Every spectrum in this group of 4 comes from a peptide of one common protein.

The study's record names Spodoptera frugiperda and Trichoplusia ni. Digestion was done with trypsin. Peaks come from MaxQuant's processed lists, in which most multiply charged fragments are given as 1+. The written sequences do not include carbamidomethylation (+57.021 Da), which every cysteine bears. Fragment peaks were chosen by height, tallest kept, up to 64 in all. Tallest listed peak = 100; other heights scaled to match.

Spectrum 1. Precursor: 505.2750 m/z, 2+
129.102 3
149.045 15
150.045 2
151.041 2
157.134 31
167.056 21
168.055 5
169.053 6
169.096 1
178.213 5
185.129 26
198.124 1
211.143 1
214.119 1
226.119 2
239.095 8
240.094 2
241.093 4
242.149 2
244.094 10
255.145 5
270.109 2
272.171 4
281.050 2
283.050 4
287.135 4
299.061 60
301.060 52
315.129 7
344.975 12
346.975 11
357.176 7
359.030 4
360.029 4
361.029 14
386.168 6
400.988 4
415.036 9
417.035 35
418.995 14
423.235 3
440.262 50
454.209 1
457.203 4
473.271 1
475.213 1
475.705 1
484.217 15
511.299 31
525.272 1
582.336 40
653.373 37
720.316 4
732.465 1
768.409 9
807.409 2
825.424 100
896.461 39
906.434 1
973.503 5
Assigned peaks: 825.424 -> y9; 440.262 -> y4; 582.336 -> y6; 896.461 -> y10; 653.373 -> y7; 511.299 -> y5; 157.134 -> a2; 185.129 -> b2; 244.094 -> internal AGD; 768.409 -> y8; 315.129 -> internal AGDA; 357.176 -> b4; 255.145 -> y2-NH3; 272.171 -> y2; 423.235 -> y4-NH3; 807.409 -> y9-H2O; 242.149 -> b3; 169.096 -> internal AP; 214.119 -> internal AAA
Match: LAGDAAAPAPR
Posterior probability: 99%

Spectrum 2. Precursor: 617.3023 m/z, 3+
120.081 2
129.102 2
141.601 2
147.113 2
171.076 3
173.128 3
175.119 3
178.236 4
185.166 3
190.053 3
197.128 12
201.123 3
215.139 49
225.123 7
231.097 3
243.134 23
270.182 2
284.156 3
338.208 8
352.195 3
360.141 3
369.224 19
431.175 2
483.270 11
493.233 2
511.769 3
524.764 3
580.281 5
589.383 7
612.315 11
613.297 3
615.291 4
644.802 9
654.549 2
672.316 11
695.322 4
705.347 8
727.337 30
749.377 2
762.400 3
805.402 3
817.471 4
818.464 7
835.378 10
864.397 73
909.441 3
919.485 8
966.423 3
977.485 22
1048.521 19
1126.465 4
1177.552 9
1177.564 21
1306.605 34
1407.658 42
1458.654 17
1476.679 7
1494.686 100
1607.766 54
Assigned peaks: 1494.686 -> y13; 864.397 -> y7; 1607.766 -> y14; 215.139 -> a2; 1407.658 -> y12; 1306.605 -> y11; 727.337 -> y6; 243.134 -> b2; 977.485 -> y8; 1177.564 -> y10; 369.224 -> y3; 1048.521 -> y9; 483.270 -> y4; 612.315 -> y5; 644.802 -> y11-H2O++; 338.208 -> b3-H2O; 225.123 -> b2-H2O; 1476.679 -> y13-H2O; 580.281 -> y10-H2O++; 695.322 -> y12-H2O++; 201.123 -> internal LS; 175.119 -> y1; 360.141 -> internal TEE; 524.764 -> y9++; 231.097 -> internal TE; 352.195 -> y3-NH3; 173.128 -> internal LS-CO; 431.175 -> internal TEEA
Match: ELLSTEEALHDENPPR
Posterior probability: 99%

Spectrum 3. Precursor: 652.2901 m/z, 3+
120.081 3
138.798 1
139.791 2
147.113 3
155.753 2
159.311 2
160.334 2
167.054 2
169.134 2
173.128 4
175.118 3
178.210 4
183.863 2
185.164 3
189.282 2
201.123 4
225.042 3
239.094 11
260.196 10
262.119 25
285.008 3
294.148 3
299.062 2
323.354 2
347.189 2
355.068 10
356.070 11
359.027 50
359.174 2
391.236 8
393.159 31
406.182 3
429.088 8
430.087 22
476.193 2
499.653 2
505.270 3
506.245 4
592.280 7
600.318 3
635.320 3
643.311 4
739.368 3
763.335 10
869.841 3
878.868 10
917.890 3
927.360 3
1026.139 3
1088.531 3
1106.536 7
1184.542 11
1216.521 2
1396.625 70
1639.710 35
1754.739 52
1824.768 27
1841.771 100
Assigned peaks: 1841.771 -> y16; 1396.625 -> y12; 1754.739 -> y15; 1639.710 -> y14; 1824.768 -> y16-NH3; 1184.542 -> y10; 763.335 -> y13++; 592.280 -> y5; 173.128 -> a2; 201.123 -> b2; 175.118 -> y1; 406.182 -> y3; 120.081 -> Imm-F; 739.368 -> y6; 1216.521 -> b11
Match: LSDNEPDRDSSFSVCAR
Posterior probability: 99%

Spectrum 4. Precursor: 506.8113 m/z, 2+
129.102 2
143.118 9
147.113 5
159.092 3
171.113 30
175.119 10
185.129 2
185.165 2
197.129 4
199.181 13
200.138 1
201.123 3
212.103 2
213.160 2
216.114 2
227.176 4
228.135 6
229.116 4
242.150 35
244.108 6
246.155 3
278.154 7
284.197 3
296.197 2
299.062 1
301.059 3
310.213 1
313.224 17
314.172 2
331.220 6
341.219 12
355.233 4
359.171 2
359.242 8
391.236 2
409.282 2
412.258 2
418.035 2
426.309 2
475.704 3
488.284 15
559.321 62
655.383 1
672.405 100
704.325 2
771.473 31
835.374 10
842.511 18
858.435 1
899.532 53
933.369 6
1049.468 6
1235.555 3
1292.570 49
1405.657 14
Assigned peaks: 672.405 -> y6; 559.321 -> y5; 899.532 -> y9; 242.150 -> b3; 771.473 -> y7; 171.113 -> b2; 842.511 -> y8; 313.224 -> a4; 488.284 -> y4; 341.219 -> b4; 175.119 -> y1; 143.118 -> a2; 359.242 -> y3; 228.135 -> internal GAV; 355.233 -> internal AVLA; 284.197 -> internal AVL; 246.155 -> y2; 185.165 -> internal VL-CO; 314.172 -> internal LAE; 213.160 -> internal VL; 185.129 -> internal LA; 655.383 -> y6-NH3
Match: LGAVLAELAR
Posterior probability: 99%

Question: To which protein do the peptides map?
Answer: Proteasome activator complex subunit 4B-like (LOC113498779, A0A7E5W289, Trichoplusia ni).